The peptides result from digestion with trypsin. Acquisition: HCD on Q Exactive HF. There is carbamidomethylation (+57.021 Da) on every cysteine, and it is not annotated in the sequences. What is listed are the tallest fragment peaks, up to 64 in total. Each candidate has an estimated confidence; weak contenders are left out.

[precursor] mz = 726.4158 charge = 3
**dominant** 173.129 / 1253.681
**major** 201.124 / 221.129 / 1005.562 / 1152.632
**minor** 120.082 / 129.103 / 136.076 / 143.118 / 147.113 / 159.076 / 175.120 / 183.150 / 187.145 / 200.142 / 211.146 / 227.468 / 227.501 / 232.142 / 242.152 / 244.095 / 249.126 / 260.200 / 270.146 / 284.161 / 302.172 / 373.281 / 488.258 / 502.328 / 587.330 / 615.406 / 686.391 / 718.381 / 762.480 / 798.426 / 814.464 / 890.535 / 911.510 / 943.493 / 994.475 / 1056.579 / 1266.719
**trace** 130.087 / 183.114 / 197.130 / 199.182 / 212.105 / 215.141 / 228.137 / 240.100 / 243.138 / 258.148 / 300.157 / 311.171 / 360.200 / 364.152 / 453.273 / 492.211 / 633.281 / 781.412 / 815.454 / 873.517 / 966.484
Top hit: ITNIQEVLPLLEQVVQQGR (prob. 0.99)
PTMs: none
Monoisotopic mass: 2176.2216 Da
Mass error: +1.8 ppm
Explained intensity: 23%
Residues whose order the peaks leave open: I1-T2, N3-V7, P9-L10
Marked peaks: y1 (175.120) | a2 (187.145) | b2-H2O (197.130) | b2 (215.141) | y2 (232.142) | b3-H2O (311.171) | y3 (360.200) | internal-PLLE (453.273) | y4 (488.258) | y5 (587.330) | y6 (686.391) | b7-NH3 (781.412) | b7 (798.426) | y7 (814.464) | b8 (911.510) | y8 (943.493) | y9 (1056.579) | y10-NH3 (1152.632) | y11 (1266.719)